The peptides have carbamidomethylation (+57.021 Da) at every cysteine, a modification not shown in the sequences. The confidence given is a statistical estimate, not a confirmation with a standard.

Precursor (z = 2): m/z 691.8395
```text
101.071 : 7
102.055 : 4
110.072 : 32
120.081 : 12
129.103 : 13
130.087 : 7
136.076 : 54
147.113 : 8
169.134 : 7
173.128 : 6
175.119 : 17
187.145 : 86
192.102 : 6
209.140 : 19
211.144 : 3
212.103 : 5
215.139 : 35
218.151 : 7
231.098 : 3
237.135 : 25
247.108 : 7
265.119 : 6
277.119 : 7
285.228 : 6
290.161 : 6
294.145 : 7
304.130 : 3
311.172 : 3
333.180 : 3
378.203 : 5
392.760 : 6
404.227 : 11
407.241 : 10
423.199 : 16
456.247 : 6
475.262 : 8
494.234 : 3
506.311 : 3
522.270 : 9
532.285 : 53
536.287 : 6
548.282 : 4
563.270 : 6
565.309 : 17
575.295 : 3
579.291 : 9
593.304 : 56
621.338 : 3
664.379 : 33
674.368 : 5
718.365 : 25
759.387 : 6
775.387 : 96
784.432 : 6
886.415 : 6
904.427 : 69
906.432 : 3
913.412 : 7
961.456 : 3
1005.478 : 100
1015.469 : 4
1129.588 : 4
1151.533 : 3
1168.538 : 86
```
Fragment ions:
| m/z | ion |
|---|---|
| 102.055 | Imm-E |
| 136.076 | Imm-Y |
| 175.119 | y1 |
| 187.145 | a2 |
| 215.139 | b2 |
| 231.098 | internal-TE |
| 247.108 | internal-YT-H2O |
| 265.119 | internal-YT |
| 378.203 | b3 |
| 404.227 | y4 |
| 475.262 | y5 |
| 494.234 | y10-H2O++ |
| 532.285 | y6 |
| 718.365 | y7 |
| 775.387 | y8 |
| 886.415 | y9-H2O |
| 904.427 | y9 |
| 1005.478 | y10 |
| 1168.538 | y11 |
Likeliest peptide: TLYTEGWGAGATR
Certainty: 99%
Elemental formula: C61H91N17O20; Theoretical neutral mass: 1381.6626 Da; Error: +1.3 ppm; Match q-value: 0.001; Termini: one end was not made by the enzyme; Stretches of unproven order: T1-L2, G10-T12

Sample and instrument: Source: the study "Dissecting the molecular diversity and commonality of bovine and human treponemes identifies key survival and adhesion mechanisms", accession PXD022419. Sample conditions: organism: Treponema phagedenis; material: cell pellet. Proteins were proteolysed with trypsin. The data come from Q Exactive.